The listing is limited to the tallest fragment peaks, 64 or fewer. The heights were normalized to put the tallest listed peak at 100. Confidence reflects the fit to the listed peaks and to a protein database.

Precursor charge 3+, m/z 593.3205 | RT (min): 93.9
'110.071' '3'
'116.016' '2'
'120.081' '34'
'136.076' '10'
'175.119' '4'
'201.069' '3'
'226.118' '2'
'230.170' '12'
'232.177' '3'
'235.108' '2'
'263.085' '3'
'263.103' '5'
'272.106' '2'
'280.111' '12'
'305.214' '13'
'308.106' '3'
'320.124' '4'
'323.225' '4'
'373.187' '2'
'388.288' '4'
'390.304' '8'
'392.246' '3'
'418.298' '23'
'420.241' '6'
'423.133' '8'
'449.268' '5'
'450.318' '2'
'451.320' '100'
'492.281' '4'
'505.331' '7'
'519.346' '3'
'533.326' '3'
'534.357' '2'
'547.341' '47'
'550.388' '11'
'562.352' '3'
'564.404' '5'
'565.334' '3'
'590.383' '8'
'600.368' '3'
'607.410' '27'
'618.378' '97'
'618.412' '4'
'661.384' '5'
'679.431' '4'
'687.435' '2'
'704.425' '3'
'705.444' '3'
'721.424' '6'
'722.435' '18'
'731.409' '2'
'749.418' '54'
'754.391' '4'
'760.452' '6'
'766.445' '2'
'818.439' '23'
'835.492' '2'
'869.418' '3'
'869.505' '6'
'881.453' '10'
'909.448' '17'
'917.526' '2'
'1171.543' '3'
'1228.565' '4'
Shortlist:
1. [+304.2071]-LEAMC[+57.0215]FDGVK[+304.2071], secure
Formula: C66[13C]14H130N14[15N]4O22S2
Monoisotopic mass: 1776.9400 Da
Mass error: -0.2 ppm
Explained intensity: 77%
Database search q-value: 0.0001
Observed mass: 1776.940 Da
Fragment ions: 451.320 -> y1 +K[+304.2071], 550.388 -> y2 +V, 607.410 -> y3 +G, 722.435 -> y4 +D, 869.505 -> y5 +F, 418.298 -> b1 +[+304.2071]-L, 547.341 -> b2 +E, 618.378 -> b3 +A, 749.418 -> b4 +M, 909.448 -> b5 +C[+57.0215], 1171.543 -> b7 +FD, 1228.565 -> b8 +G, 704.425 -> y4-H2O, 600.368 -> b3-H2O, 731.409 -> b4-H2O, 390.304 -> a1, 519.346 -> a2, 590.383 -> a3, 721.424 -> a4, 881.453 -> a5, 235.108 -> int FD-CO, 263.103 -> int FD, 280.111 -> int C[+57.0215]F-CO, 308.106 -> int C[+57.0215]F, 320.124 -> int FDG, 423.133 -> int C[+57.0215]FD, 120.081 -> Imm-F, 305.214 -> intact tag

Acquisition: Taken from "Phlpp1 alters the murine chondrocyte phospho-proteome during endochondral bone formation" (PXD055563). The sample comes from Mus musculus. Sample details: material: chondrocytes; extract: total protein (unenriched); fraction: 08. Enzyme used for proteolysis: trypsin. Data were collected on Orbitrap Fusion Lumos.